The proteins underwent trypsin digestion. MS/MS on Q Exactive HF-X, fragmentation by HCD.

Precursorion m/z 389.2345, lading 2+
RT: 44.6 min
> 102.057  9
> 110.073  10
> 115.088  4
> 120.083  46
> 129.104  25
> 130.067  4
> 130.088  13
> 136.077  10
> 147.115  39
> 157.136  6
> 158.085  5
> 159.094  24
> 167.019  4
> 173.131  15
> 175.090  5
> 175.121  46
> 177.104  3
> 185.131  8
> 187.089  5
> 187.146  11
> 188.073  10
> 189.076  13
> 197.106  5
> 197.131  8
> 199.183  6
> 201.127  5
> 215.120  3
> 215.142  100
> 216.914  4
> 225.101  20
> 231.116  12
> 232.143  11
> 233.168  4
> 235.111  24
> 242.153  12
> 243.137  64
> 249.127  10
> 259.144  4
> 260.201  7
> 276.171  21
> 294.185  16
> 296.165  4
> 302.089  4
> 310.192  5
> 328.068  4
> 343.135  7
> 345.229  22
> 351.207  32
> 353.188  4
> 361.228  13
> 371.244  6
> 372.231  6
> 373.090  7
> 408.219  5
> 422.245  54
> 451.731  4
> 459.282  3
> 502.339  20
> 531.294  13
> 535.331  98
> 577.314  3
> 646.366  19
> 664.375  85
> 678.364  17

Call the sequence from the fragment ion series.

Converting the precursor at m/z 389.2345 (2+) to neutral mass gives 776.454 Da.

y ladder, starting at 19.018 for water plus a proton, read from the C-terminus:
y1 147.115: +128.097 = K
y2 294.185: +147.070 = F
y3 351.207: +57.022 = G
y4 422.245: +71.038 = A
y5 535.331: +113.086 = L/I
y6 664.375: +129.044 = E
MH+ exceeds the last y ion by 113.09, corresponding to L/I

The match is the peptide IEIAGFK. Its calculated mass is 776.443 Da. The steps do not tell L from I, so the letters chosen there are not shown by the ladders.

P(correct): 99%
Fragment annotation: 102.057: immonium E | 120.083: immonium F | 129.104: y1-H2O | 130.088: y1-NH3 | 147.115: y1 | 157.136: int IA-CO | 185.131: int IA | 215.142: a2 | 242.153: int IAG | 243.137: b2 | 294.185: y2 | 351.207: y3 | 422.245: y4 | 535.331: y5 | 646.366: y6-H2O | 664.375: y6